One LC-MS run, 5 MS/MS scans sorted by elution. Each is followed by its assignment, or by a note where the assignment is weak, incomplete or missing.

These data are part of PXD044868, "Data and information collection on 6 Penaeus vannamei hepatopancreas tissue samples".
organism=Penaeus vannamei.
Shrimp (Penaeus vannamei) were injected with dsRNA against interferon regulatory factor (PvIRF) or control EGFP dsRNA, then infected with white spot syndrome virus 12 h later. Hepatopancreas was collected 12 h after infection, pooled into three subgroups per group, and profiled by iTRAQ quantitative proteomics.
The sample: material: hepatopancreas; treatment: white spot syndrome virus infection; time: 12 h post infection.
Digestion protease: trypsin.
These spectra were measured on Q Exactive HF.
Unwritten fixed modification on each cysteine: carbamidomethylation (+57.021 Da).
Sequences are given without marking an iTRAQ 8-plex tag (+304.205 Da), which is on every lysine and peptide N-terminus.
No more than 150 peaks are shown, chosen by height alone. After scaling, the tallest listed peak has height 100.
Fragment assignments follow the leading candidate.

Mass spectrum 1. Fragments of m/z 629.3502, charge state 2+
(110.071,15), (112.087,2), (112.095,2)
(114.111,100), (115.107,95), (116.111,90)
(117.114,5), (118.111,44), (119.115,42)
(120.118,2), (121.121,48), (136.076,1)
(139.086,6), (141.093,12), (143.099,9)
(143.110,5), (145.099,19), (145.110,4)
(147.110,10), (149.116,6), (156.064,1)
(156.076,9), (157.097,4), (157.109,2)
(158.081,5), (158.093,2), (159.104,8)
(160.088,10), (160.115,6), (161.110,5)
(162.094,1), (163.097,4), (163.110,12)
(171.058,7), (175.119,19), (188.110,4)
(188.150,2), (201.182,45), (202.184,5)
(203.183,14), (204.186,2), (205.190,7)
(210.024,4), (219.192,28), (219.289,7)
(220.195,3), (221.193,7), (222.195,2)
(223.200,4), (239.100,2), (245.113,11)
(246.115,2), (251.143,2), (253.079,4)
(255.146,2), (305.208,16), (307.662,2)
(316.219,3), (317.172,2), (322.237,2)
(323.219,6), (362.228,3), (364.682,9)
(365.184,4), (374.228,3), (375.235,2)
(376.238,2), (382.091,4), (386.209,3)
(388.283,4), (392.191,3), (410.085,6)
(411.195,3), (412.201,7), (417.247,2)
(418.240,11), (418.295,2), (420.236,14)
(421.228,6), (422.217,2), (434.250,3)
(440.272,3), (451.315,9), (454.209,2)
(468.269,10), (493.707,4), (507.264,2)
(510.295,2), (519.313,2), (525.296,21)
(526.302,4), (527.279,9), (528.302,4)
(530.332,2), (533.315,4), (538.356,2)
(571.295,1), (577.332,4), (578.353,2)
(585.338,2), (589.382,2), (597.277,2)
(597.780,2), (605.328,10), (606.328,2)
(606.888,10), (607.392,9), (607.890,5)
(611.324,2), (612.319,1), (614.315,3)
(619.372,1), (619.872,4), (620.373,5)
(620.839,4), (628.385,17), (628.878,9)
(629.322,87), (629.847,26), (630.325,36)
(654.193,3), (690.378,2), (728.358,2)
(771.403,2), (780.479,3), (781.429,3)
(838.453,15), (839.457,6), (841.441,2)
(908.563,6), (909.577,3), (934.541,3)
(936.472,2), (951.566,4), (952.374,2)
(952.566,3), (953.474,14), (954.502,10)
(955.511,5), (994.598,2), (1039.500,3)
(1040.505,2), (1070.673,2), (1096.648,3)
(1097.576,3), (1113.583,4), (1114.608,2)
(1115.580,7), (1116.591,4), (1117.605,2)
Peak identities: 110.071 [H immonium], 112.087 [R-17 immonium], 114.111 [reporter ion], 115.107 [reporter ion], 116.111 [reporter ion], 117.114 [reporter ion], 118.111 [reporter ion], 119.115 [reporter ion], 120.118 [reporter ion], 121.121 [reporter ion], 157.109 [y1-18], 158.093 [y1-17], 175.119 [y1], 364.682 [b4^2], 365.184 [b4^2 iso1], 417.247 [y3], 420.236 [b1], 421.228 [b5^2], 530.332 [y4], 614.315 [b3], 620.839 [precursor-17^2], 728.358 [b4], 781.429 [y6], 838.453 [y7], 839.457 [y7 iso1], 841.441 [b5]
Candidate: DGHNLLER
Probability correct: 70%
Competing matches: another sequence or form, probability 30%

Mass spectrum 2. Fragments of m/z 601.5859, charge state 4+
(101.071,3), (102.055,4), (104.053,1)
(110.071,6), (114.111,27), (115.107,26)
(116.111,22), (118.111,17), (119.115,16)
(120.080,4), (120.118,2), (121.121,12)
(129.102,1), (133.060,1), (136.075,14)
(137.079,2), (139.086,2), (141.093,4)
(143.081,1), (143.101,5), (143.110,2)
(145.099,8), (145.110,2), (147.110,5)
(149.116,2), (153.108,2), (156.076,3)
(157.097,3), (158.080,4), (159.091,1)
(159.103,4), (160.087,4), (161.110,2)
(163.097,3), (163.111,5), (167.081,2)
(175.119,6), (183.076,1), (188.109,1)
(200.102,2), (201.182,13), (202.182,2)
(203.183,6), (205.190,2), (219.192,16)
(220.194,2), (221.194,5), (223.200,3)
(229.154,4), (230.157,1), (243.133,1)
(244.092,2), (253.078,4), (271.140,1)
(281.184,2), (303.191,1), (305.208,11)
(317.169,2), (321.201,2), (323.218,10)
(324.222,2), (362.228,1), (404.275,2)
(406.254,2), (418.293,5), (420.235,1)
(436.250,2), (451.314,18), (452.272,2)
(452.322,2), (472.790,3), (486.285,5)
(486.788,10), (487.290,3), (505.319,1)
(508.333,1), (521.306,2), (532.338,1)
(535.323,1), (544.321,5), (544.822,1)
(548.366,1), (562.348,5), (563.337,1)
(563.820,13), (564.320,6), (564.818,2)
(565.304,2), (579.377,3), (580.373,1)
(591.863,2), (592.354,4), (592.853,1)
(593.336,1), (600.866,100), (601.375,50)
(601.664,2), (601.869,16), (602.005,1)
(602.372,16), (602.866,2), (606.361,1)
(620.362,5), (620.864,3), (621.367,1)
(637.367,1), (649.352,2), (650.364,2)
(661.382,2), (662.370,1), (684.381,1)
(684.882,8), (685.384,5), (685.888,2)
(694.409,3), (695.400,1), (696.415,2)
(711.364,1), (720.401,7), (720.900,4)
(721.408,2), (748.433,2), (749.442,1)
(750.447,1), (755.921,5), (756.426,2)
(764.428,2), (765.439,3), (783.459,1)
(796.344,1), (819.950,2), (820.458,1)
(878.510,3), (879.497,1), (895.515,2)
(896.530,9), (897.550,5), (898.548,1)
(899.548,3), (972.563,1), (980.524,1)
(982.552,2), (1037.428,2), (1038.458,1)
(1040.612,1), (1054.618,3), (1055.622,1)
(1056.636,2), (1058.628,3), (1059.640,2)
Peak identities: 101.071 [Q immonium], 102.055 [E immonium], 104.053 [M immonium], 114.111 [reporter ion], 115.107 [reporter ion], 116.111 [reporter ion], 118.111 [reporter ion], 119.115 [reporter ion], 120.118 [reporter ion], 121.121 [reporter ion], 271.140 [internal-AAQ], 436.250 [b1], 451.314 [y1], 562.348 [y2-17], 563.820 [b4^2], 564.320 [b4^2 iso1], 564.818 [b4^2 iso2], 579.377 [y2], 620.362 [b5^2], 620.864 [b5^2 iso1], 621.367 [b5^2 iso2], 684.882 [b6^2], 685.384 [b6^2 iso1], 685.888 [b6^2 iso2], 694.409 [y3], 720.401 [b7^2], 720.900 [b7^2 iso1], 721.408 [b7^2 iso2], 755.921 [b8^2], 756.426 [b8^2 iso1], 765.439 [y4], 819.950 [b9^2], 820.458 [b9^2 iso1]
Candidate: MEEKLEAAQADQK
Probability correct: 99%
Competing matches: none
Matched intensity: 32%; Source protein: Nuclear cap-binding protein subunit 1 (C7M84_000883, A0A3R7PXP8); Protein positions: 695-707; Stretches of unproven order: E2-K4

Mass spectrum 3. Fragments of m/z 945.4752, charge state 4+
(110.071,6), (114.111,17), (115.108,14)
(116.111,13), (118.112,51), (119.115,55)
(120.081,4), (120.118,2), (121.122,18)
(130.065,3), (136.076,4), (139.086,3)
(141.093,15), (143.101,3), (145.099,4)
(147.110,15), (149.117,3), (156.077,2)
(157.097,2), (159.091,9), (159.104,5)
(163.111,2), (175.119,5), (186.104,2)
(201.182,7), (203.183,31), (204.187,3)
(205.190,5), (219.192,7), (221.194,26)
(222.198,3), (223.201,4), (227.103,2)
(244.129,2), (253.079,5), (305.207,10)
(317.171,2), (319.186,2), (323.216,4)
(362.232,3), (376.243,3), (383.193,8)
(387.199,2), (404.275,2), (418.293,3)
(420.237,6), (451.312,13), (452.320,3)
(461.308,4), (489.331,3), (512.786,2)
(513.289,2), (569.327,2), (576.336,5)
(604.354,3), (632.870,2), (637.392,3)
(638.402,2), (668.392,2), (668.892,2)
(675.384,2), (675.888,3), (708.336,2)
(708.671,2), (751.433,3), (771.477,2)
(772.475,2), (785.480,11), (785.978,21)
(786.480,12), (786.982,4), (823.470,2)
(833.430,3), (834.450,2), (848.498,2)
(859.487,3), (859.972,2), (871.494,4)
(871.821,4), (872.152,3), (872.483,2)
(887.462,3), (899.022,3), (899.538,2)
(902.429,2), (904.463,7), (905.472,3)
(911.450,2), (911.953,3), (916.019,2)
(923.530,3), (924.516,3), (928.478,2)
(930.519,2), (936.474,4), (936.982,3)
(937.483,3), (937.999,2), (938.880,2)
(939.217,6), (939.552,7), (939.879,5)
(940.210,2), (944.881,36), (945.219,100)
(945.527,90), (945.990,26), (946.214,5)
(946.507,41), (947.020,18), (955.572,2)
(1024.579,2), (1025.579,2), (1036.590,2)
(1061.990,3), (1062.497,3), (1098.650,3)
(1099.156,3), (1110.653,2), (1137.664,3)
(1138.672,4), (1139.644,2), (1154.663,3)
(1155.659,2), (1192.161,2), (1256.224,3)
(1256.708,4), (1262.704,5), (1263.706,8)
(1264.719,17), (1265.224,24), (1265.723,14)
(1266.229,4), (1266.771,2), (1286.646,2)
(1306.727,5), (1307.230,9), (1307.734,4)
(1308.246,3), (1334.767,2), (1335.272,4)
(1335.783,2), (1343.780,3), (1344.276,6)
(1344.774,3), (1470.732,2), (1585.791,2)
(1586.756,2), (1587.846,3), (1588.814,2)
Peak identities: none made
Candidate: no confident match

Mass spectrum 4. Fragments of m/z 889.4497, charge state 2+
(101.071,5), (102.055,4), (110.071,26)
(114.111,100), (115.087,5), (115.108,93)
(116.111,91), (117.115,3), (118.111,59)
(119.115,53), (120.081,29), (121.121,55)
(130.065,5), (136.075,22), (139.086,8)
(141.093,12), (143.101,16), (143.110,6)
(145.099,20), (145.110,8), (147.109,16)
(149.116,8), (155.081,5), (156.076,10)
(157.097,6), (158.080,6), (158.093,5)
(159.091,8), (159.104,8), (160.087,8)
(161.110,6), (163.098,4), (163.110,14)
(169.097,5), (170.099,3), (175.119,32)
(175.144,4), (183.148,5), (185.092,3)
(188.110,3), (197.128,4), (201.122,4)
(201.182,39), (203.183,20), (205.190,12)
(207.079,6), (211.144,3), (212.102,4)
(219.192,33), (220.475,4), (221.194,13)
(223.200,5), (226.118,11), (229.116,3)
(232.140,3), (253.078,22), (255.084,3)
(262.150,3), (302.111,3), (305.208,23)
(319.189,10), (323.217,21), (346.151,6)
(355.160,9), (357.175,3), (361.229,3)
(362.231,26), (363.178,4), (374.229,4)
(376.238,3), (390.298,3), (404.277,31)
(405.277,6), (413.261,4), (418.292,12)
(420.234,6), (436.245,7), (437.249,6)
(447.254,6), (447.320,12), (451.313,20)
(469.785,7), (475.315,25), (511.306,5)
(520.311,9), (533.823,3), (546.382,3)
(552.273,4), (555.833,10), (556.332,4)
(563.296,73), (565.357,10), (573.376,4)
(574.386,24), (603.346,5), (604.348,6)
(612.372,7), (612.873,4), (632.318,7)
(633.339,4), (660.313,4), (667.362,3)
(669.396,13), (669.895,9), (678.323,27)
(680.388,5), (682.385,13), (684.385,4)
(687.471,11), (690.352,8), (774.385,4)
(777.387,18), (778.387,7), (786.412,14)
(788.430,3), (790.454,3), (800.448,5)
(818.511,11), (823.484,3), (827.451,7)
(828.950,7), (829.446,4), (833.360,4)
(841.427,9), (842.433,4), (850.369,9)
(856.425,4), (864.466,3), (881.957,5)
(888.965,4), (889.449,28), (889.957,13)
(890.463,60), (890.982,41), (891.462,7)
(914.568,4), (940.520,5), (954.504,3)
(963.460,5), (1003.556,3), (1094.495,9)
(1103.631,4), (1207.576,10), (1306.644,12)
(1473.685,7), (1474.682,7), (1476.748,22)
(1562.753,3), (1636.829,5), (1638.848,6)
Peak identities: none made
Candidate: no reliable match

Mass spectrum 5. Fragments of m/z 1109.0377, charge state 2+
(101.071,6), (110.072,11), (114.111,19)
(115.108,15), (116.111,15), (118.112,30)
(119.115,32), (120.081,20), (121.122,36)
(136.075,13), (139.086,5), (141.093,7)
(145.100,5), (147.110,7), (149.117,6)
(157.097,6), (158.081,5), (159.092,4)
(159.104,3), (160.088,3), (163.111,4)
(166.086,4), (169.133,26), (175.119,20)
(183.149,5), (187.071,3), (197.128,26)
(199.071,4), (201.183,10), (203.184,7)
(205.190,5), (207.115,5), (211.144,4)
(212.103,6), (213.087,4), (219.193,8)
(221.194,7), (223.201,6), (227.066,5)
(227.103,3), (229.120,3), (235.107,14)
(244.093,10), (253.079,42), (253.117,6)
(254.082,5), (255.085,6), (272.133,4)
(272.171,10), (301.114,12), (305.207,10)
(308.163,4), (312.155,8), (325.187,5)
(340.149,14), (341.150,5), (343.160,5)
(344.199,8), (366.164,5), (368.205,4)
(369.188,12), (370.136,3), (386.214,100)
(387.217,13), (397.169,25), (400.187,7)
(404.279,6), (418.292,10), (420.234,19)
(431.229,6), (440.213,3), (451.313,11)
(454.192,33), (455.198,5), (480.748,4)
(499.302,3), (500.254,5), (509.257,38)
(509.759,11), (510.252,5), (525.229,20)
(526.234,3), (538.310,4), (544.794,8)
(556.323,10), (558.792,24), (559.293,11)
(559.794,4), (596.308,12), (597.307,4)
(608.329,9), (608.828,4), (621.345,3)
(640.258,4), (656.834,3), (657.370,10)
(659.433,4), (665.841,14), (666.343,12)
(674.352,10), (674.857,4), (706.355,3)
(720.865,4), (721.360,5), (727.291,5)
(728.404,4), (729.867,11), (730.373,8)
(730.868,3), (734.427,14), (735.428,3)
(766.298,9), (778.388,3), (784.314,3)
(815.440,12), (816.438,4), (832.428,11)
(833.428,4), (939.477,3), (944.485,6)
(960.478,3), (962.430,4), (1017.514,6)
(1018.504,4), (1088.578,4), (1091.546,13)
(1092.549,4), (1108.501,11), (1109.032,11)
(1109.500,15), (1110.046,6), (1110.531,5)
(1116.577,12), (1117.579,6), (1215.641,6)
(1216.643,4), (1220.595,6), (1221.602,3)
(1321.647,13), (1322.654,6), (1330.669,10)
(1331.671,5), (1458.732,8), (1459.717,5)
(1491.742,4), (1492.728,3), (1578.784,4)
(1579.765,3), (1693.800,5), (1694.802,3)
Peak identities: none made
Candidate: unassigned